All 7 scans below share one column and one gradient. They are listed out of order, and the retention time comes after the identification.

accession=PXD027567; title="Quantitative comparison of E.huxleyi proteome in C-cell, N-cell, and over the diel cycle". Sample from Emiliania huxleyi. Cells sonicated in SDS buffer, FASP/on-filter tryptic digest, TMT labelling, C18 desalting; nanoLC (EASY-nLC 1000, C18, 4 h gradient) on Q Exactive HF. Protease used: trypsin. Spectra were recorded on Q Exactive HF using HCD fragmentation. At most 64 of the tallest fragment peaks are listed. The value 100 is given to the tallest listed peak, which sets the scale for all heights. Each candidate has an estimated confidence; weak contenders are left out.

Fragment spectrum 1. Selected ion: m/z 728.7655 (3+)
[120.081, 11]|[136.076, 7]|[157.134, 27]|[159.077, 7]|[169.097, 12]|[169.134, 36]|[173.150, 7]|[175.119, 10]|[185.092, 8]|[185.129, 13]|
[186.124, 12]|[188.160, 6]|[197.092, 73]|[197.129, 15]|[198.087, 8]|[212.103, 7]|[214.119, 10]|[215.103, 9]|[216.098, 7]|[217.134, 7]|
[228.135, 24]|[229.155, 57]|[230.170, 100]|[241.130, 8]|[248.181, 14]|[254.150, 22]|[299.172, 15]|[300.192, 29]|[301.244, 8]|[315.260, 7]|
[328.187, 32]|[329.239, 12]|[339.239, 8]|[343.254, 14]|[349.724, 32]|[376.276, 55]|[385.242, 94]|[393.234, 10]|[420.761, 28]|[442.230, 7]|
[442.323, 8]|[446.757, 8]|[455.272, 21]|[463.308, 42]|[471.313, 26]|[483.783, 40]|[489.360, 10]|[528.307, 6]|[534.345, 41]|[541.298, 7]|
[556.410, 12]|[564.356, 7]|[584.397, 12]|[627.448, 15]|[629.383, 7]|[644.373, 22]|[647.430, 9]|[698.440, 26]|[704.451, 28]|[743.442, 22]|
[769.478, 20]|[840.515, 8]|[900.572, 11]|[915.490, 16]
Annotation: {"y1+": 376.276, "y2+": 463.308, "y3+": 534.345, "y4+": 647.430, "y5+": 704.451, "y7+": 900.572, "b1+": 343.254, "b2+": 471.313, "b3+": 584.397, "b4+": 698.440, "b5+": 769.478, "b6+": 840.515, "a1+": 315.260, "int(ASG-H2O)": 198.087, "int(AAA)": 214.119, "int(ASG)": 216.098, "int(PVG)": 254.150, "int(LNA)": 299.172, "whole tag": 230.170}
Putative peptide: [TMT6plex]-IQLNAASGAAASPVGIASK[TMT6plex] - secure
Elution time: 161.6 minutes

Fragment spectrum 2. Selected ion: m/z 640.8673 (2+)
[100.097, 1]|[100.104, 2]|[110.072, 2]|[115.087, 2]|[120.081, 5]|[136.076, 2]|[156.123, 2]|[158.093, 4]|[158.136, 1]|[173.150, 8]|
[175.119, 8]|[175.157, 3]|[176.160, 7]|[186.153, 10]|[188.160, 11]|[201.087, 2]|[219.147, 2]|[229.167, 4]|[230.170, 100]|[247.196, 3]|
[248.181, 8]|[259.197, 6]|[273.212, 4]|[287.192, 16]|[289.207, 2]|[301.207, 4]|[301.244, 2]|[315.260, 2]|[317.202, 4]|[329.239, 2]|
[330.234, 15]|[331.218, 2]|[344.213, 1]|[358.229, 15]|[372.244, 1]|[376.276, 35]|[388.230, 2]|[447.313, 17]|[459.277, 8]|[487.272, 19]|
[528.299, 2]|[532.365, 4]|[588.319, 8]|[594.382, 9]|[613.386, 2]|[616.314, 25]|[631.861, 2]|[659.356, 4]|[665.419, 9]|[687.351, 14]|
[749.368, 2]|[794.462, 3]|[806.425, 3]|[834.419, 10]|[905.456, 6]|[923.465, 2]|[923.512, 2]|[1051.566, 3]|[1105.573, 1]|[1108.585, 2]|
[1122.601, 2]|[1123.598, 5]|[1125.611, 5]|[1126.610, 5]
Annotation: {"y1+": 376.276, "y2+": 447.313, "y3+": 594.382, "y4+": 665.419, "y5+": 794.462, "y6+": 923.512, "b1+": 287.192, "b2+": 358.229, "b3+": 487.272, "b4+": 616.314, "b5+": 687.351, "b6+": 834.419, "b7+": 905.456, "a1+": 259.197, "a2+": 330.234, "a3+": 459.277, "a4+": 588.319, "a5+": 659.356, "a6+": 806.425, "precursor-H2O++": 631.861, "int(AE)": 201.087, "imm(F)": 120.081, "whole tag": 230.170}
Putative peptide: [TMT6plex]-GAEEAFAK[TMT6plex] - secure
Elution time: 66.1 minutes

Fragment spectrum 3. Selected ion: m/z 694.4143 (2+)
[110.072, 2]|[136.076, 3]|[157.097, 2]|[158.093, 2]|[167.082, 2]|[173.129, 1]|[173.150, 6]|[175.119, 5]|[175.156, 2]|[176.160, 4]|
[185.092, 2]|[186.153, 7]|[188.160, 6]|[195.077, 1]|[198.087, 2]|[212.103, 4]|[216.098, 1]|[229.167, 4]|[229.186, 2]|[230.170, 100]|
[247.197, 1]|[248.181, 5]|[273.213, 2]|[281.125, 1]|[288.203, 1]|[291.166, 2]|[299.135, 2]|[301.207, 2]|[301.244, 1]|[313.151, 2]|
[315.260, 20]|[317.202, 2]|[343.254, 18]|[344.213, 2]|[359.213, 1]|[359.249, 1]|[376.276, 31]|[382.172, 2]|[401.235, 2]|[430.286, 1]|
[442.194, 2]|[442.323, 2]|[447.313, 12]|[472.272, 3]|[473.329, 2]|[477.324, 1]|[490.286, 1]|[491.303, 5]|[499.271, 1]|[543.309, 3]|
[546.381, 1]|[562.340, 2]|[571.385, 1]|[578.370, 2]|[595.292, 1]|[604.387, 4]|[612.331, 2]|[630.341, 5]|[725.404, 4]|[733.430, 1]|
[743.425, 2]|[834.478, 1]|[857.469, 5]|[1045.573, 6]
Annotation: {"y1+": 376.276, "y2+": 491.303, "y3+": 604.387, "y4+": 733.430, "y5+": 834.478, "y7+": 1045.573, "b1+": 343.254, "y1-NH3+": 359.249, "a1+": 315.260, "int(PNT)": 313.151, "int(PNTE)": 442.194, "whole tag": 230.170}
Putative peptide: [TMT6plex]-IPNTEIDK[TMT6plex] - secure
Likely interfering peptide: [TMT6plex]-NQASLNPSNTVYDAK[TMT6plex]/3 at m/z 694.04, with y2+ 447.313, b2+ 472.272, b3+ 543.309, y3+ 562.340, b4+ 630.341, y4+ 725.404, b5+ 743.425, b6+ 857.469
Elution time: 101.6 minutes

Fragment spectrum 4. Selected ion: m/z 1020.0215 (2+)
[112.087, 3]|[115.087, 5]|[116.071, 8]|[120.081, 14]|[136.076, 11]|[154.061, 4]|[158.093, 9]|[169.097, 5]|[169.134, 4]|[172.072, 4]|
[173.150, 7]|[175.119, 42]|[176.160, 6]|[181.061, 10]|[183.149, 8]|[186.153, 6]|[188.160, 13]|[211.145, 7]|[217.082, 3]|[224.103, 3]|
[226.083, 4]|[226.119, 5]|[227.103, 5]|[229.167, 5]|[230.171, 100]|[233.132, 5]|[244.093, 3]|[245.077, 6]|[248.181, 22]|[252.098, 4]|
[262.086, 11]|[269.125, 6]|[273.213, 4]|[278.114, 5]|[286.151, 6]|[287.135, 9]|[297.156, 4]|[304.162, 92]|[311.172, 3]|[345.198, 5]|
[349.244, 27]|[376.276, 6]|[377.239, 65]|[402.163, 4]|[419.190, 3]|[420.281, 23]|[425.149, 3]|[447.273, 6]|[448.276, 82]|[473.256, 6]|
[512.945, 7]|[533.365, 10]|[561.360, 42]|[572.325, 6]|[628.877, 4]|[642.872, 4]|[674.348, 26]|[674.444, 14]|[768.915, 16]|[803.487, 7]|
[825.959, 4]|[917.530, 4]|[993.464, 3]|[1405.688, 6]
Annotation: {"y1+": 175.119, "y2+": 304.162, "y3+": 419.190, "y6+": 674.348, "y9+": 993.464, "b1+": 377.239, "b2+": 448.276, "b3+": 561.360, "b4+": 674.444, "b5+": 803.487, "b6+": 917.530, "y1-NH3+": 158.093, "y2-H2O+": 286.151, "y2-NH3+": 287.135, "y3-NH3+": 402.163, "a1+": 349.244, "a2+": 420.281, "a3+": 533.365, "int(DE-CO)": 217.082, "int(EN-H2O)": 226.083, "int(EN)": 244.093, "int(DE)": 245.077, "imm(R-NH3)": 112.087, "imm(F)": 120.081, "whole tag": 230.171}
Putative peptide: [TMT6plex]-FAIIENEFGDVGVDER - secure
Elution time: 209.3 minutes

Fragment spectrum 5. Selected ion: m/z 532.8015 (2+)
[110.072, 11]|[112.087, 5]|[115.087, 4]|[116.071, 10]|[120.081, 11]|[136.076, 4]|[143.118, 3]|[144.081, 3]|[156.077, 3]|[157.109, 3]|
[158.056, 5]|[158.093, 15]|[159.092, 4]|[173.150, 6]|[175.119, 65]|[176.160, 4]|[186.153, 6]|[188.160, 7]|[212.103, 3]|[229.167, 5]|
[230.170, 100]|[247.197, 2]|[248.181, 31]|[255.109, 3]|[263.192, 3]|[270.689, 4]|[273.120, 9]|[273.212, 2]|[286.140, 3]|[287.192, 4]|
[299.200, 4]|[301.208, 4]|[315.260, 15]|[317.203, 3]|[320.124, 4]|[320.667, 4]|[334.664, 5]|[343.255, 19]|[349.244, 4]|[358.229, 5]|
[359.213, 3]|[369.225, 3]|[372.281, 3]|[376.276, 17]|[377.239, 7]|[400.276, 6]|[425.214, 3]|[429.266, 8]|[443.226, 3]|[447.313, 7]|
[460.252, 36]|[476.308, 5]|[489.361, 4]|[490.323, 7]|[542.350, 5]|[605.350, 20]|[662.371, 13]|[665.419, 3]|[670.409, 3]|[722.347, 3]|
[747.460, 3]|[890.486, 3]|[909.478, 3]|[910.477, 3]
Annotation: {"y1+": 175.119, "y4+": 460.252, "y6+": 722.347, "b1+": 343.255, "b2+": 490.323, "b3+": 605.350, "b4+": 662.371, "b6+": 890.486, "y1-H2O+": 157.109, "y1-NH3+": 158.093, "y2-NH3+": 273.120, "y4-NH3+": 443.226, "a1+": 315.260, "int(DGL)": 286.140, "int(FDG)": 320.124, "imm(R-NH3)": 112.087, "imm(F)": 120.081, "whole tag": 230.170}
Putative peptide: [TMT6plex]-IFDGLDR - probable
Elution time: 124.7 minutes

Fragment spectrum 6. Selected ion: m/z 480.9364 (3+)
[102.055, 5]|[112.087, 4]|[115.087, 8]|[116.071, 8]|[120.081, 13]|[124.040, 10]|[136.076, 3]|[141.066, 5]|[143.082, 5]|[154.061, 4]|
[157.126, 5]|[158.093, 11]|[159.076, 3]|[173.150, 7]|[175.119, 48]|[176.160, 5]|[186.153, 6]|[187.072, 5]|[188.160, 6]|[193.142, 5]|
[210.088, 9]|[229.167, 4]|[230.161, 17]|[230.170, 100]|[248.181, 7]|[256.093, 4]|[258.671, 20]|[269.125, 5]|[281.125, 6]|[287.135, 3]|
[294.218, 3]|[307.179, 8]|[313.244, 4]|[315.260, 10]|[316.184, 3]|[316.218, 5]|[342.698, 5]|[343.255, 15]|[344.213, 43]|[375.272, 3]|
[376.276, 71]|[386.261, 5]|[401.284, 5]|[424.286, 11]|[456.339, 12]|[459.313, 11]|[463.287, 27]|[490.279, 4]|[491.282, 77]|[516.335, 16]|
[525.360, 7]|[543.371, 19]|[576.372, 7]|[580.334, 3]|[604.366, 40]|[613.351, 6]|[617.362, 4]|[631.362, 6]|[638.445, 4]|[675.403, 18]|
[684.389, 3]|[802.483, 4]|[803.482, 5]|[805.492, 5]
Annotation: {"y1+": 376.276, "y3+": 580.334, "b1+": 344.213, "b2+": 491.282, "b3+": 604.366, "b4+": 675.403, "y2-CH4SO+": 459.313, "y3-CH4SO+": 516.335, "y4-CH4SO+": 631.362, "a1+": 316.218, "a2+": 463.287, "a3+": 576.372, "imm(F)": 120.081, "whole tag": 230.170}
Putative peptide: [TMT6plex]-NFLAADGM[Oxidation]K[TMT6plex] - secure
Elution time: 98.9 minutes

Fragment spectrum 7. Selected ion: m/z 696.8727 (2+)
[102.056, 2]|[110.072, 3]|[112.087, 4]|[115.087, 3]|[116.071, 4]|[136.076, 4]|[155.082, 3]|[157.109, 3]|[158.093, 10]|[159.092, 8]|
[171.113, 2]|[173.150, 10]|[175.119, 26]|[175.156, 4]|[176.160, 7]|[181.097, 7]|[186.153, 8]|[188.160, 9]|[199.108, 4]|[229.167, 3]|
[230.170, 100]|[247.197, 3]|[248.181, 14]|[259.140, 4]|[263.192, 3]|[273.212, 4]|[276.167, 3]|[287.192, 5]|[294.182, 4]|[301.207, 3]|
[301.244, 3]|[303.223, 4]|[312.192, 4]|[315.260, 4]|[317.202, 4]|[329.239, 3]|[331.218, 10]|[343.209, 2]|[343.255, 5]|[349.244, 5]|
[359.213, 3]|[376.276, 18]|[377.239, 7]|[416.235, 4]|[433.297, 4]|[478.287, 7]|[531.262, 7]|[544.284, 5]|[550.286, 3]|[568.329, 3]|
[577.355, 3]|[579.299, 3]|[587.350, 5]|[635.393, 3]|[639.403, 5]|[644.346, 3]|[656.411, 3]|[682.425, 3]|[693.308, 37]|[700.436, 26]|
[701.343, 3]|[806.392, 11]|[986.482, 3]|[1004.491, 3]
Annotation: {"y1+": 175.119, "y2+": 276.167, "y5+": 587.350, "y5++": 294.182, "y6+": 700.436, "b1+": 331.218, "b4+": 693.308, "b5+": 806.392, "b7+": 1004.491, "y1-H2O+": 157.109, "y1-NH3+": 158.093, "y2-NH3+": 259.140, "y6-H2O+": 682.425, "b7-H2O+": 986.482, "a1+": 303.223, "a3+": 550.286, "int(LPT)": 312.192, "imm(R-NH3)": 112.087, "whole tag": 230.170}
Putative peptide: [TMT6plex]-TC[Carbamidomethyl]SDLPTLTR - secure
Elution time: 85.7 minutes